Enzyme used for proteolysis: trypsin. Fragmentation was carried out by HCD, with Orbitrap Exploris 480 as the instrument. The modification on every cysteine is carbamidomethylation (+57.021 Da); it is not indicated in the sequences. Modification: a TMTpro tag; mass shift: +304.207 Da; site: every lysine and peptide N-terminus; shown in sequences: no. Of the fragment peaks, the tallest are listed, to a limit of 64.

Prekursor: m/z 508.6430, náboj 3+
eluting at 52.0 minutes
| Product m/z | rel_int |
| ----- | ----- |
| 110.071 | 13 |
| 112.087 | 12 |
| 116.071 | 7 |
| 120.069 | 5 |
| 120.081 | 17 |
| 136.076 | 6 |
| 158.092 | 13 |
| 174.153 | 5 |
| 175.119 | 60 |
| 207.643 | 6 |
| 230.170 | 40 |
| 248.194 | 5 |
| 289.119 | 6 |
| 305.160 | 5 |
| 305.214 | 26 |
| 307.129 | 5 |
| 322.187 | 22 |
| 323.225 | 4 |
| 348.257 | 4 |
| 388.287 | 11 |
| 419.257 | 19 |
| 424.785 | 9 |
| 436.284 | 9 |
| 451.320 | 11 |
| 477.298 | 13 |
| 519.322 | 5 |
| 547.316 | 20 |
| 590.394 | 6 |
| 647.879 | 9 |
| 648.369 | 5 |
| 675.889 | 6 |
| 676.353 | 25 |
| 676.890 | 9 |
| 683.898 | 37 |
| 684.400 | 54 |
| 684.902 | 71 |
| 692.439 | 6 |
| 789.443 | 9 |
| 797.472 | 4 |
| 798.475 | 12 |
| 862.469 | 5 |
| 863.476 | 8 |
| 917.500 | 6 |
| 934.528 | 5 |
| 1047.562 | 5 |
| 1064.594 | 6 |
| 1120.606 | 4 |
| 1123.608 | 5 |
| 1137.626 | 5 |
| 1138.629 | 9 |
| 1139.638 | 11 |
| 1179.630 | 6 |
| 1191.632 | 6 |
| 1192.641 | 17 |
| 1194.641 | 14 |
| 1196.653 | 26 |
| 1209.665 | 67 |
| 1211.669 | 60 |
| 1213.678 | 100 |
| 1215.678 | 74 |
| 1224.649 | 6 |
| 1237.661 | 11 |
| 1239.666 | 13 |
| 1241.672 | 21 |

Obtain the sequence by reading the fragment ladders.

The precursor, m/z 508.6430 with charge state 3+, has neutral mass 1522.907 Da.

In the b series, reading runs from the N-terminus and begins at a proton (1.007):
b1 419.257: +418.250 = N with the terminal +304.21
b2 547.316: +128.059 = Q
b3 676.353: +129.037 = E
b4 789.443: +113.090 = L/I
b5 917.500: +128.057 = Q
Last b ion to MH+ minus water: 588.40 = maybe K(+304.21) + R; order not shown

Result: NQELQ<588.40>, incomplete where a mass is shown. L stands for leucine or isoleucine, which have the same mass.

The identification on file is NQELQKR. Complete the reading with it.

588.40 Da is K(tmtpro)R, whose residues add up to 588.403.
Total: 1522.908 Da calculated, 1522.907 Da from the precursor.

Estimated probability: 0.99
Identified fragments: 112.087 immonium R-NH3, 158.092 y1-NH3, 175.119 y1, 305.214 intact tag, 419.257 b1, 424.785 y4++, 519.322 a2, 547.316 b2, 590.394 y2-NH3, 648.369 a3, 676.353 b3, 789.443 b4, 917.500 b5